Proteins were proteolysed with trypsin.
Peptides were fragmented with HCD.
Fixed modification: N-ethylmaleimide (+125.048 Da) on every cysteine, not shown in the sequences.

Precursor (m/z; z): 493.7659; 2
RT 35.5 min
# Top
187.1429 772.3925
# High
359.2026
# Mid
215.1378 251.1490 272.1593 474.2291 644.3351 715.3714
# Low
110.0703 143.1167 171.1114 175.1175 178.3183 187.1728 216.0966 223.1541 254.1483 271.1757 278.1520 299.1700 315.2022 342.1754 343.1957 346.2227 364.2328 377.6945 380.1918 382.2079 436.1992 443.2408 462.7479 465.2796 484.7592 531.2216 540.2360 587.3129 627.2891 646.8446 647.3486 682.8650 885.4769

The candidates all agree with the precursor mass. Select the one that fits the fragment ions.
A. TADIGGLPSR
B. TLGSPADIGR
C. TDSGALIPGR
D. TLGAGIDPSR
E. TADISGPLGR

Result: D, TLGAGIDPSR. Tally of matched b and y ions: 4 for A, 7 for B, 3 for C, 12 for D and 3 for E.

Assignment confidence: 99%
Peak identities: internal LG-28 (143.1167), internal LG (171.1114), y1 (175.1175), a2 (187.1429), b2 (215.1378), b3-18 (254.1483), b3 (272.1593), internal LGAG (299.1700), a4 (315.2022), y3-17 (342.1754), b4 (343.1957), y3 (359.2026), y8-18^2 (377.6945), b5-18 (382.2079), y9^2 (443.2408), y4 (474.2291), p-18^2 (484.7592), y5 (587.3129), y6 (644.3351), y7 (715.3714), y8 (772.3925), y9 (885.4769)